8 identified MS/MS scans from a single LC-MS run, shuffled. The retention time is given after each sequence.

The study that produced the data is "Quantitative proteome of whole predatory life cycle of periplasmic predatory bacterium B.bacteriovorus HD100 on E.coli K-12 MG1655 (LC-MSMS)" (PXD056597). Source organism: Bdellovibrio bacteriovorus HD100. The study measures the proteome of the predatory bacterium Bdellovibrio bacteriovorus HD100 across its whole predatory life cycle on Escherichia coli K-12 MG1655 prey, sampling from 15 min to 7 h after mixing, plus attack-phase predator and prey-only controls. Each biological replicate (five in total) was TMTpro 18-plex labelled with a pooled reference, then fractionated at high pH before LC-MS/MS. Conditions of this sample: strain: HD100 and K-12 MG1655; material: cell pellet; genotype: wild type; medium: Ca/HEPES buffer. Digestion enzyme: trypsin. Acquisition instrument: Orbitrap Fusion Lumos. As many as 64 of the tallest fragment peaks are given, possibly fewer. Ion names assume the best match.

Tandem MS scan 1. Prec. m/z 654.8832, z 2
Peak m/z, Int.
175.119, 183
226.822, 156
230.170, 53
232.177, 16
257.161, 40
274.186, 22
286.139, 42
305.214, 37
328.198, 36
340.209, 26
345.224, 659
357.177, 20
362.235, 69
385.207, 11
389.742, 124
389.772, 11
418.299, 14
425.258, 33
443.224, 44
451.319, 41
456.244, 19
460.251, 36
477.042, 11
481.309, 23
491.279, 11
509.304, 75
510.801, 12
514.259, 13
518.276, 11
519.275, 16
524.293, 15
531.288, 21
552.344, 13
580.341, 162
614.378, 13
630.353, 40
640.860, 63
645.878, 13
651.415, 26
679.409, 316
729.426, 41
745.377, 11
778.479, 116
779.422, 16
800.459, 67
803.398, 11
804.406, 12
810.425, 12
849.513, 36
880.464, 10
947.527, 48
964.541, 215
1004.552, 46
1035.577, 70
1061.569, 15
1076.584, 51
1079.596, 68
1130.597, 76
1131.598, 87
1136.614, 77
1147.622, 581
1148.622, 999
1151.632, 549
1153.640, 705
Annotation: 175.119 y1; 274.186 y2; 345.224 y3; 460.251 y4; 531.288 y5; 630.353 y6; 729.426 y7; 800.459 y8; 947.527 y9; 362.235 b1; 509.304 b2; 580.341 b3; 679.409 b4; 778.479 b5; 849.513 b6; 964.541 b7; 1035.577 b8; 257.161 y2-NH3; 328.198 y3-NH3; 443.224 y4-NH3; 514.259 y5-NH3; 481.309 a2; 552.344 a3; 651.415 a4; 645.878 prec-H2O++; 286.139 int VAD; 357.177 int VADA; 385.207 int VVAD; 305.214 whole tag
Putative peptide: [+304.2071]-GFAVVADAVR (confidence 0.99)
Recorded at 69.0 min

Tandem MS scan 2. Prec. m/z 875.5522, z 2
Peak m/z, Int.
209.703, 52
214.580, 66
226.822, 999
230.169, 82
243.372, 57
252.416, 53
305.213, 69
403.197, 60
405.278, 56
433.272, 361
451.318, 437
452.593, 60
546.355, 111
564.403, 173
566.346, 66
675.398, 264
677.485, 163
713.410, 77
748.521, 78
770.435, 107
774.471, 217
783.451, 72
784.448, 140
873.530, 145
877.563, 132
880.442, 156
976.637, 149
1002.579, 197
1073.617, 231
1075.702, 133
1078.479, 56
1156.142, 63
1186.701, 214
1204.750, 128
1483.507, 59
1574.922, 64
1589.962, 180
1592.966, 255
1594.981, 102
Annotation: 451.318 y1; 564.403 y2; 677.485 y3; 748.521 y4; 877.563 y5; 976.637 y6; 1075.702 y7; 1204.750 y8; 433.272 b1; 546.355 b2; 675.398 b3; 774.471 b4; 873.530 b5; 1002.579 b6; 1073.617 b7; 1186.701 b8; 405.278 a1; 305.213 whole tag
Putative peptide: [+304.2071]-QIEVVEALIK[+304.2071] (confidence 0.99)
Recorded at 86.1 min

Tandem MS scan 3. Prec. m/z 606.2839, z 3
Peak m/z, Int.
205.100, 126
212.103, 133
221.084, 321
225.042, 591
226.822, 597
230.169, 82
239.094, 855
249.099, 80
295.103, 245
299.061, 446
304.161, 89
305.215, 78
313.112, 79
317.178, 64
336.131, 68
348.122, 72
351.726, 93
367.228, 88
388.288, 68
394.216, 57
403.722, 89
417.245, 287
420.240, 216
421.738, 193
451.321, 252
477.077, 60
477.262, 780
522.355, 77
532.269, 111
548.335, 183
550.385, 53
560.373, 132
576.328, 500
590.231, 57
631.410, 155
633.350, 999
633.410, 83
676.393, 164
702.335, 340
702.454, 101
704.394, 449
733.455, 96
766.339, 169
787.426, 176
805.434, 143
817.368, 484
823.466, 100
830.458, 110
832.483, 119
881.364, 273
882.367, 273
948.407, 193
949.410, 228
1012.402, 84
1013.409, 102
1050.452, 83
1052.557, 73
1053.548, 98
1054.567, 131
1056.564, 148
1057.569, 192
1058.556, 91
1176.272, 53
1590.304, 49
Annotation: 304.161 y2; 417.245 y3; 532.269 y4; 766.339 y6; 881.364 y7; 1012.402 y8; 420.240 b1; 477.262 b2; 576.328 b3; 633.350 b4; 704.394 b5; 805.434 b6; 702.335 y6-CH4SO; 817.368 y7-CH4SO; 948.407 y8-CH4SO; 787.426 b6-H2O; 548.335 a3; 676.393 a5; 348.122 int TMD; 305.215 whole tag; 882.367 y7 isotope; 949.410 y8-CH4SO isotope; 1013.409 y8 isotope
Putative peptide: [+304.2071]-DGVGATMDSM[+15.9949]DLER (confidence 0.99)
Recorded at 49.7 min

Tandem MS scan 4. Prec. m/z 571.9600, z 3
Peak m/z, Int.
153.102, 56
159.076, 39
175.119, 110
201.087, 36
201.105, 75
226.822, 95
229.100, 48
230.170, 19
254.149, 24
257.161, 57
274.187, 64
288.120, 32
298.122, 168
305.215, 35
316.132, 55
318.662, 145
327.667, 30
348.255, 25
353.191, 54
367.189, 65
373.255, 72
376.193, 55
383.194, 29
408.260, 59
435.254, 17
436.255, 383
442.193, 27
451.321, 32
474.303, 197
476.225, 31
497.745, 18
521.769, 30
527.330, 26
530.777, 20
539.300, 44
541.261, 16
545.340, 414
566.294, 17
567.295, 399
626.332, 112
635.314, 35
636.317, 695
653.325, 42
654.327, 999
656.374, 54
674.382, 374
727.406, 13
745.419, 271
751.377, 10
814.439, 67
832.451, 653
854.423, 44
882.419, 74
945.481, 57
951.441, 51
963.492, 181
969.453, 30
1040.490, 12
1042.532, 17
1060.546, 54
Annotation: 175.119 y1; 274.187 y2; 373.255 y3; 474.303 y4; 545.340 y5; 674.382 y6; 745.419 y7; 832.451 y8; 963.492 y9; 1060.546 y10; 530.777 y10++; 383.194 y11+++; 436.255 b1; 567.295 b2; 654.327 b3; 751.377 b4; 882.419 b5; 969.453 b6; 1040.490 b7; 257.161 y2-NH3; 527.330 y5-H2O; 656.374 y6-H2O; 727.406 y7-H2O; 814.439 y8-H2O; 945.481 y9-H2O; 1042.532 y10-H2O; 521.769 y10-H2O++; 636.317 b3-H2O; 951.441 b6-H2O; 408.260 a1; 539.300 a2; 626.332 a3; 854.423 a5; 159.076 int SA; 201.087 int AE; 201.105 int PM-CO; 229.100 int PM; 288.120 int SAE; 298.122 int MSP-H2O; 316.132 int MSP; 305.215 whole tag
Putative peptide: [+304.2071]-MMSPMSAEATVVR (confidence 0.99)
Recorded at 66.9 min

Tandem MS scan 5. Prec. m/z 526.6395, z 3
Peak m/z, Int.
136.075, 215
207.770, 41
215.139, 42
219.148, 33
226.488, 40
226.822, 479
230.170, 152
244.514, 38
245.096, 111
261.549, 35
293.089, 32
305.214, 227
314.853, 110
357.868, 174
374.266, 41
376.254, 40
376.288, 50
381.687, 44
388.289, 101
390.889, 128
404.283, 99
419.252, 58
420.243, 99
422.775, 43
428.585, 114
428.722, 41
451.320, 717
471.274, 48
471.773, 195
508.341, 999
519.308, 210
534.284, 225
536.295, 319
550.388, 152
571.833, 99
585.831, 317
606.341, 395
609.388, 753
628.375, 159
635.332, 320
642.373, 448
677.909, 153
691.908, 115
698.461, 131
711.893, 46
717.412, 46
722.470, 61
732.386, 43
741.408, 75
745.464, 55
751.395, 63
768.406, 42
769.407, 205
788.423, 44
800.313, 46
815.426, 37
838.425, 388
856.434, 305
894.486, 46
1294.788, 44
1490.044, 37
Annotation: 451.320 y1; 508.341 y2; 609.388 y3; 722.470 y4; 404.283 b1; 519.308 b2; 606.341 b3; 769.407 b4; 856.434 b5; 751.395 b4-H2O; 838.425 b5-H2O; 376.288 a1; 741.408 a4; 215.139 int IT; 136.075 Imm-Y; 305.214 whole tag
Putative peptide: [+304.2071]-VDSYSITGK[+304.2071] (confidence 0.99)
Recorded at 58.0 min

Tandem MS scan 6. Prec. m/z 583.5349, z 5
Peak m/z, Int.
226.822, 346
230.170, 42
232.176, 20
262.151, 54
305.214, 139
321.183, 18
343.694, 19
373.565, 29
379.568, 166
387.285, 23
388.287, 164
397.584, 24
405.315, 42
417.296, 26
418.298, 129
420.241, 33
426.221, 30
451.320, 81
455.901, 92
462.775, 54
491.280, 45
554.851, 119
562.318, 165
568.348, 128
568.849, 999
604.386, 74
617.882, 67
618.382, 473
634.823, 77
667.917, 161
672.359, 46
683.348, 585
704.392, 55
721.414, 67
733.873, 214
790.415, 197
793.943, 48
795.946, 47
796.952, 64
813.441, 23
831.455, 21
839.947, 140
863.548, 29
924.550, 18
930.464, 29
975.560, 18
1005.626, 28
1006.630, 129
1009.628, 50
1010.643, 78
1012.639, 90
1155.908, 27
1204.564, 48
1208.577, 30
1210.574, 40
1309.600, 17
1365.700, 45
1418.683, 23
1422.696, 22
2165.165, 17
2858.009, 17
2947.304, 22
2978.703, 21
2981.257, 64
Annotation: 262.151 y2; 924.550 y5; 462.775 y5++; 634.823 y8++; 1365.700 y9; 683.348 y9++; 455.901 y9+++; 733.873 y10++; 790.415 y11++; 839.947 y12++; 418.298 b1; 704.392 b4; 568.849 b5++; 618.382 b6++; 667.917 b7++; 305.214 whole tag
Putative peptide: [+304.2071]-IDGNK[+304.2071]VVLTPNDDTK[+304.2071]ESR (confidence 0.99)
Recorded at 56.2 min

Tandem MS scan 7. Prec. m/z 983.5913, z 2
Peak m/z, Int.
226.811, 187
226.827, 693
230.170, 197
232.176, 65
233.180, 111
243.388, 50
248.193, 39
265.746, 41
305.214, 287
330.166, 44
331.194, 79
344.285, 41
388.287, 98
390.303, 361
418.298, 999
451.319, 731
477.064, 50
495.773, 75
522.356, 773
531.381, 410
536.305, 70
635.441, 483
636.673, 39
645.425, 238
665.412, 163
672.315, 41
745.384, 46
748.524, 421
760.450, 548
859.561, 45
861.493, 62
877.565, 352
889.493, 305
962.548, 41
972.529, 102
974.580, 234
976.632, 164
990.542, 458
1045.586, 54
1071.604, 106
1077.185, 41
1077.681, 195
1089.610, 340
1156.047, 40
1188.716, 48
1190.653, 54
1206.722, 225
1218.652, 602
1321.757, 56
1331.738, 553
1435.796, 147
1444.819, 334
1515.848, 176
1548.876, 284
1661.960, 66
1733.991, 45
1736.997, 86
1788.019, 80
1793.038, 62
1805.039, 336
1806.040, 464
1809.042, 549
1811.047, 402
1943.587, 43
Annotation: 451.319 y1; 522.356 y2; 635.441 y3; 748.524 y4; 877.565 y5; 976.632 y6; 1077.681 y7; 1206.722 y8; 1321.757 y9; 1435.796 y10; 1548.876 y11; 418.298 b1; 531.381 b2; 645.425 b3; 760.450 b4; 889.493 b5; 990.542 b6; 1089.610 b7; 1218.652 b8; 1331.738 b9; 1444.819 b10; 1515.848 b11; 859.561 y5-H2O; 1188.716 y8-H2O; 972.529 b6-H2O; 1071.604 b7-H2O; 390.303 a1; 861.493 a5; 962.548 a6; 1190.653 a8; 974.580 prec-H2O++; 330.166 int ETV; 305.214 whole tag
Putative peptide: [+304.2071]-ILNDETVELLAK[+304.2071] (confidence 0.85) or [+304.2071]-IINDETVEILAK[+304.2071] (confidence 0.05) or [+304.2071]-ILNDETVEILAK[+304.2071] (confidence 0.05)
Recorded at 85.3 min

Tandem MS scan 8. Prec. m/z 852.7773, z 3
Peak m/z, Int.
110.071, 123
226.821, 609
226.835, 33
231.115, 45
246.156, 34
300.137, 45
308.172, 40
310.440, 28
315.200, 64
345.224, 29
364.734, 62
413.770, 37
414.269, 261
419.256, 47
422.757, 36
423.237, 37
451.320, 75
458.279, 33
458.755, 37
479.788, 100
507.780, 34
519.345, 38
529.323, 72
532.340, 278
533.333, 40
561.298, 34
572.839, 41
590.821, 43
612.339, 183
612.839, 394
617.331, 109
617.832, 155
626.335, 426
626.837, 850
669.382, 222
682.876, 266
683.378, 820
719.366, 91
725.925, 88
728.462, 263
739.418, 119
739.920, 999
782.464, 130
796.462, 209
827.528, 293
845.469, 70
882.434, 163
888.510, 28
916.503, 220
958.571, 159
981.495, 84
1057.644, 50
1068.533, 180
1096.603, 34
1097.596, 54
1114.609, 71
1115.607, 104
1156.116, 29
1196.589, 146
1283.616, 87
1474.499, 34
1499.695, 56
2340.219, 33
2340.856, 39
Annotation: 246.156 y2; 345.224 y3; 561.298 y5; 719.366 y7; 882.434 y8; 981.495 y9; 1068.533 y10; 1196.589 y12; 1283.616 y13; 1499.695 y15; 419.256 b1; 532.340 b2; 728.462 b4; 827.528 b5; 958.571 b6; 1057.644 b7
Putative peptide: [+304.2071]-NIPVVMVSESGASVYSASEVAR (confidence 0.99)
Recorded at 79.2 min